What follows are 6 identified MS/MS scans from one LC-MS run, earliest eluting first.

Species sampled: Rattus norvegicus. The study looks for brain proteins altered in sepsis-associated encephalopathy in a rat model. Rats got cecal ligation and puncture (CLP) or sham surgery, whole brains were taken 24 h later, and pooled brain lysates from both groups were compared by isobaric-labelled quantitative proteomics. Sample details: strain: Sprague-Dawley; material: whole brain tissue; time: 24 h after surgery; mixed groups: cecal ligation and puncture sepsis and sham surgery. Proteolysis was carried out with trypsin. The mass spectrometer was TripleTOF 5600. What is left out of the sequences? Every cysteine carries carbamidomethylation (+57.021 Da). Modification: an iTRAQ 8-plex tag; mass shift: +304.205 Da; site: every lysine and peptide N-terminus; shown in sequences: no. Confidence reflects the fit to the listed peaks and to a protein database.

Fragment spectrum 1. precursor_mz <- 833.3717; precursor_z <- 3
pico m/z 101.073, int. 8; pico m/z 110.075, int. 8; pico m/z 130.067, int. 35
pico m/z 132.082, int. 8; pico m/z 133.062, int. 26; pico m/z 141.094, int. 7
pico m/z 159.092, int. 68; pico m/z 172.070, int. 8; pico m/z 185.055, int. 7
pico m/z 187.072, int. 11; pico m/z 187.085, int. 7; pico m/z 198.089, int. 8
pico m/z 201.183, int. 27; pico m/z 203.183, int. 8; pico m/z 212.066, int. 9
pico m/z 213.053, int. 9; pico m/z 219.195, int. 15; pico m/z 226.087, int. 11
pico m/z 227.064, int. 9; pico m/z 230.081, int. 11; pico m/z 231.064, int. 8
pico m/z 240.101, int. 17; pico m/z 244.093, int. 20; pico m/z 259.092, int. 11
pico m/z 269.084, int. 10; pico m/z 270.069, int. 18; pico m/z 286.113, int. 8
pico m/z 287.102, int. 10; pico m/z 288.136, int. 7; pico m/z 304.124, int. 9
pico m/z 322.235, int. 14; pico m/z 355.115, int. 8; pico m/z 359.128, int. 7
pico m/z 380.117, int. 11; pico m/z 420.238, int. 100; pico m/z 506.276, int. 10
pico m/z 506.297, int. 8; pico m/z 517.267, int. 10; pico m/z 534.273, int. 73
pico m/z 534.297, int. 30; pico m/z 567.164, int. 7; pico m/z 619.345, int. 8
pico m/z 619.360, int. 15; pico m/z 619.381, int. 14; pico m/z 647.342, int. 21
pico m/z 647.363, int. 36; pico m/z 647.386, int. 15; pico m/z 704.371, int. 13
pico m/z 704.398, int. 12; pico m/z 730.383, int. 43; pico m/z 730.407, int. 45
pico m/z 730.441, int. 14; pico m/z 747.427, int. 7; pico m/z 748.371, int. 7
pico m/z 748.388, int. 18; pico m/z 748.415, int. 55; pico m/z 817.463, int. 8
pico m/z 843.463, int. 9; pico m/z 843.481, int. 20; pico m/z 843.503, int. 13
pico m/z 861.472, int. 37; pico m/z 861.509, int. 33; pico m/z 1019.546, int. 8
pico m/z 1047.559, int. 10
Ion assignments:
133.062: y1
159.092: immonium W
172.070: int. GN
187.072: int. GE
230.081: y2-NH3
244.093: int. DQ
286.113: y3-H2O
287.102: y3-NH3
304.124: y3
420.238: b1
506.297: a2
534.273: b2
619.381: a3
647.363: b3
730.407: b4-H2O
748.415: b4
843.481: b5-H2O
861.509: b5
1047.559: b6
Candidates, best first: {"DNLTLWTSDQQDDDGGEGNN": "probable"}
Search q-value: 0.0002
Observed mass: 2497.093 Da

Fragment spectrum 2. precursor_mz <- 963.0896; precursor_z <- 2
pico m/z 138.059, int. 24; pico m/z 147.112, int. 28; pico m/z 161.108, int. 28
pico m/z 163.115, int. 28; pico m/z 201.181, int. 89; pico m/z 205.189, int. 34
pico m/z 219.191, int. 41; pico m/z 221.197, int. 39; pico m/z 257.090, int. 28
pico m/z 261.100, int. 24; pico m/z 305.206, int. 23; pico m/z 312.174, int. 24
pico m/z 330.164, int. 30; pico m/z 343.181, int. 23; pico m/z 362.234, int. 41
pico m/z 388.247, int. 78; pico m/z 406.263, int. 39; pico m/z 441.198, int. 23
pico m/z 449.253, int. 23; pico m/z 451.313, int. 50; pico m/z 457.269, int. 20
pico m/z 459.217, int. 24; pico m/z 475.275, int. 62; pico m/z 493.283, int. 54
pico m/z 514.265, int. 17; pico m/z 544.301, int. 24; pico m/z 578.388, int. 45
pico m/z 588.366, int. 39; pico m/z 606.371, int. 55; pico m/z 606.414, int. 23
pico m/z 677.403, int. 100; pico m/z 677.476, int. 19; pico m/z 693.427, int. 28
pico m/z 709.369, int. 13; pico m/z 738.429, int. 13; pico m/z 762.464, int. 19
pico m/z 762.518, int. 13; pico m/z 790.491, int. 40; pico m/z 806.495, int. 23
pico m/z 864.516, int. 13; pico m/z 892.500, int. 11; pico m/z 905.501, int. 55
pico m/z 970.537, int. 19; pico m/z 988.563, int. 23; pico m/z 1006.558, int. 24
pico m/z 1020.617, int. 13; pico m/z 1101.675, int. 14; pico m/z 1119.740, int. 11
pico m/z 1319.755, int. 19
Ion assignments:
330.164: int. IDT
406.263: b1
451.313: y1
475.275: b2-H2O
493.283: b2
578.388: a3
588.366: b3-H2O
606.371: b3
677.403: b4
693.427: y3
790.491: b5
806.495: y4
905.501: b6
988.563: b7-H2O
1006.558: b7
1020.617: y6
1319.755: y9
Candidates, best first: {"TSIAIDTIINQK": "secure"}
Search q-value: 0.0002
Observed mass: 1924.165 Da

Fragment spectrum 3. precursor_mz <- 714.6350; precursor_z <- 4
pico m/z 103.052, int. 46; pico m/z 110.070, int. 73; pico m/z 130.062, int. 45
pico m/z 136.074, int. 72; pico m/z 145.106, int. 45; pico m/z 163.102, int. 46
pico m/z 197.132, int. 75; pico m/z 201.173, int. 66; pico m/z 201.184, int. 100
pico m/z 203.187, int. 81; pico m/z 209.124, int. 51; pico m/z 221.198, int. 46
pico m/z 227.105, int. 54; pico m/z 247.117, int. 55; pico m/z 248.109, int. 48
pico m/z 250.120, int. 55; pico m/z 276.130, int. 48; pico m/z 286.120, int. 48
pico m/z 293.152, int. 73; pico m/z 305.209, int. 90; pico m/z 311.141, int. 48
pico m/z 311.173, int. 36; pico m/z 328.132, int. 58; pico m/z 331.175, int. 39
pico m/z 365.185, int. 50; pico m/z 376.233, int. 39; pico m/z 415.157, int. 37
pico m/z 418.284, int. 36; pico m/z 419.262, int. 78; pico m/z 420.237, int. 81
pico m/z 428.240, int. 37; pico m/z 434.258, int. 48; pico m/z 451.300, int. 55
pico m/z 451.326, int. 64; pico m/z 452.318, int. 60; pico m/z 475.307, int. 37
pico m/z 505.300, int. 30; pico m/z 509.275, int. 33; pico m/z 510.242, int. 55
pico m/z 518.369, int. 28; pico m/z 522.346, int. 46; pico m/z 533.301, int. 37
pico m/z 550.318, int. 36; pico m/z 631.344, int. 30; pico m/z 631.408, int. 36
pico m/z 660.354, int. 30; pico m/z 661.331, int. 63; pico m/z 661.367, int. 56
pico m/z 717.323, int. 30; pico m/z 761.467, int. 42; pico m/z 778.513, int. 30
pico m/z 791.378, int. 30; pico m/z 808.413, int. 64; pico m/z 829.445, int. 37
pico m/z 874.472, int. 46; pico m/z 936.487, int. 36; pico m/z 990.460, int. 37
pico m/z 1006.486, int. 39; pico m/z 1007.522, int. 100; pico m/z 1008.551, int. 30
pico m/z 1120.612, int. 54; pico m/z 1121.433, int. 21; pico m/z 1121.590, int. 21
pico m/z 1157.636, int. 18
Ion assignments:
136.074: immonium Y
311.173: int. PVN
419.262: b1
451.326: y1
505.300: a2
522.346: y2
533.301: b2
661.367: b3
808.413: b4
936.487: b5
1007.522: b6
1120.612: b7
Candidates, best first: {"NNQFQALLQYGDPVNAQQAK": "probable"}
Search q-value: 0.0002
Observed mass: 2854.511 Da

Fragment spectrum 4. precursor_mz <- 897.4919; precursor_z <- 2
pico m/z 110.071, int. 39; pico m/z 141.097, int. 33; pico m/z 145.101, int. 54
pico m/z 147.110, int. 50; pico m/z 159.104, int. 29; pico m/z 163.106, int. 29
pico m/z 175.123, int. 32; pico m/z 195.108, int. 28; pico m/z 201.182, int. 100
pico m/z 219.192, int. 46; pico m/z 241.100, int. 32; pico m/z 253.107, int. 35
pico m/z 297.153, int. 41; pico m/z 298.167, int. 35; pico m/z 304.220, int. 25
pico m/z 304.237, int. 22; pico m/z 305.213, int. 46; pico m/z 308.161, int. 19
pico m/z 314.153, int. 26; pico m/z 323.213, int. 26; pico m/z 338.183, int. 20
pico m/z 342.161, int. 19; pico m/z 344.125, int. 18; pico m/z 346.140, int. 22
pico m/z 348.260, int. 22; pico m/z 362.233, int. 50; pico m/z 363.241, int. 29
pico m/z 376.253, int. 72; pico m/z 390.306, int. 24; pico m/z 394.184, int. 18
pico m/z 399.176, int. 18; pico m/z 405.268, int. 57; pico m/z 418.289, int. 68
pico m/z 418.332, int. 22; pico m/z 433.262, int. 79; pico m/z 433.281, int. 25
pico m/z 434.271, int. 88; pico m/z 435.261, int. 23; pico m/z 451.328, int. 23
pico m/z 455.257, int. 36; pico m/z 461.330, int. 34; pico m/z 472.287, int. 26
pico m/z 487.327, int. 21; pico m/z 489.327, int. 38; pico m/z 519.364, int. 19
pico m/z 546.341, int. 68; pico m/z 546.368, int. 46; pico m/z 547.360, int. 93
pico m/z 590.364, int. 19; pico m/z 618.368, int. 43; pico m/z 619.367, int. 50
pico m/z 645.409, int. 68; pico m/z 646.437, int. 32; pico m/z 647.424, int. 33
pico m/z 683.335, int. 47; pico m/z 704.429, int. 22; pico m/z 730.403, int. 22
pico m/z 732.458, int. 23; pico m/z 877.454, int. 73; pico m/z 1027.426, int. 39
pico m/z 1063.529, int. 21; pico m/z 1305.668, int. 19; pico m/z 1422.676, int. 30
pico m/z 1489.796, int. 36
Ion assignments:
305.213: tag ion
348.260: a1
376.253: b1
455.257: y4-NH3
461.330: a2
472.287: y4
489.327: b2
618.368: b3
877.454: y8
1063.529: y10
1305.668: y12
Candidates, best first: {"ALEIADFSGNPLSR": "probable"}
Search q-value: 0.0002
Observed mass: 1792.969 Da

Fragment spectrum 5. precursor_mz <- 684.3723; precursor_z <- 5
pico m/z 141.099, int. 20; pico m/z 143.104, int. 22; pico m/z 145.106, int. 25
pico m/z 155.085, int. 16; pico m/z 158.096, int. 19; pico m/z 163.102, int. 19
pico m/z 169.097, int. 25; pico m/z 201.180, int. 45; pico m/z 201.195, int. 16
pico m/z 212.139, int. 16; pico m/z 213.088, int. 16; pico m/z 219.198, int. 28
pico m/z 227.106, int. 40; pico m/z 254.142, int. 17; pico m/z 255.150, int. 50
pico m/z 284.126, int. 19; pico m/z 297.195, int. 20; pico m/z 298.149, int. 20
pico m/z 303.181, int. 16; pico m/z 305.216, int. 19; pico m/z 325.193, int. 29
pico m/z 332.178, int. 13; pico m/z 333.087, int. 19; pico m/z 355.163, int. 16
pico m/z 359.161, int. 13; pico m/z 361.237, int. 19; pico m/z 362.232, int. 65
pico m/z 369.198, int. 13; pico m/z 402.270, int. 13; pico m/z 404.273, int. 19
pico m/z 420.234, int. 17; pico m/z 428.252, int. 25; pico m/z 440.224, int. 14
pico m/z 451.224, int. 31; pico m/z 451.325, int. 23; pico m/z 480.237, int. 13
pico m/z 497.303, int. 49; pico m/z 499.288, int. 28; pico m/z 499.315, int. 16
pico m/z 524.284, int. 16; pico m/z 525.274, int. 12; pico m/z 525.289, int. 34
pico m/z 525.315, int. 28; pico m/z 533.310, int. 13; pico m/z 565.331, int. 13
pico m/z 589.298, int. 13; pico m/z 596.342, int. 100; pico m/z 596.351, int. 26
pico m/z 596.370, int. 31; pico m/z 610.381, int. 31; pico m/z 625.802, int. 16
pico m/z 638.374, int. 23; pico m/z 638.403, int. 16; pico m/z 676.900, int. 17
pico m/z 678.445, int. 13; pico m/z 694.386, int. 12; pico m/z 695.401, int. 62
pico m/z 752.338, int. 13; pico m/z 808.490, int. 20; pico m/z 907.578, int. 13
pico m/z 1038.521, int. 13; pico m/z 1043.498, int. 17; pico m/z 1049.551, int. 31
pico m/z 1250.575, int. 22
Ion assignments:
333.087: int. GCD
362.232: b1
428.252: y4
497.303: a2
499.288: y5
525.289: b2
596.351: y6
610.381: a3
638.374: b3
695.401: b4
808.490: y8
907.578: y9
1049.551: b7
Candidates, best first: {"GYLGPEQLPDCLKGCDVVVIPAGVPR": "probable"}
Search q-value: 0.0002
Observed mass: 3416.825 Da

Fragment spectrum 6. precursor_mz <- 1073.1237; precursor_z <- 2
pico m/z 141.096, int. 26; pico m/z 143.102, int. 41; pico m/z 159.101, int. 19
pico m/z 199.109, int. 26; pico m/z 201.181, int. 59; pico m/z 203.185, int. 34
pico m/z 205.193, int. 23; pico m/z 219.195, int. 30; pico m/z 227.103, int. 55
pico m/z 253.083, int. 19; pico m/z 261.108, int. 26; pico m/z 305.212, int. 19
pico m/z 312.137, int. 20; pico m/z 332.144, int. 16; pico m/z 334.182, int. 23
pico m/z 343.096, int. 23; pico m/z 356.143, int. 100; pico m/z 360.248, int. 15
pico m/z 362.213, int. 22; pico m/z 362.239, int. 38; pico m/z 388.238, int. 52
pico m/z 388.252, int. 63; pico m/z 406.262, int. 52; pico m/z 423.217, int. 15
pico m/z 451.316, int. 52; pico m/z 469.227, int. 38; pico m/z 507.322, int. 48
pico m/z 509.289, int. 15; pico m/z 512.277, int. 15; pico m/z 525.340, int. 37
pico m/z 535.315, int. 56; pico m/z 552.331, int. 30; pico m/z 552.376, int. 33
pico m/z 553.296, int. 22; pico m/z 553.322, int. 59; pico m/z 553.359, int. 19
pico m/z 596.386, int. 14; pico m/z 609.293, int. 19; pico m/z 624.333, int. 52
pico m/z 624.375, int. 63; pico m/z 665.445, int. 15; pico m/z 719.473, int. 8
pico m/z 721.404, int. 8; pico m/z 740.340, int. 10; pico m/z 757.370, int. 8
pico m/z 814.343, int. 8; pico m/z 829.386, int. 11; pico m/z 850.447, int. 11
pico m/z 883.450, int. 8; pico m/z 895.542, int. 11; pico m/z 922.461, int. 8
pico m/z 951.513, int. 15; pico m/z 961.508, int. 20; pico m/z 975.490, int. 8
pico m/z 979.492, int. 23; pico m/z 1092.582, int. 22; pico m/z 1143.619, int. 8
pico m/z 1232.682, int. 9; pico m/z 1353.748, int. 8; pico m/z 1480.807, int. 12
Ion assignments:
305.212: tag ion
356.143: int. PEE
406.262: b1
451.316: y1
469.227: int. PEEI
525.340: a2
535.315: b2-H2O
552.376: y2
553.322: b2
624.375: b3
665.445: y3
721.404: b4
850.447: b5
895.542: y5
961.508: b6-H2O
979.492: b6
1092.582: b7
Candidates, best first: {"TFAPEEISAMVLTK": "secure"}
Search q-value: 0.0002
Observed mass: 2144.233 Da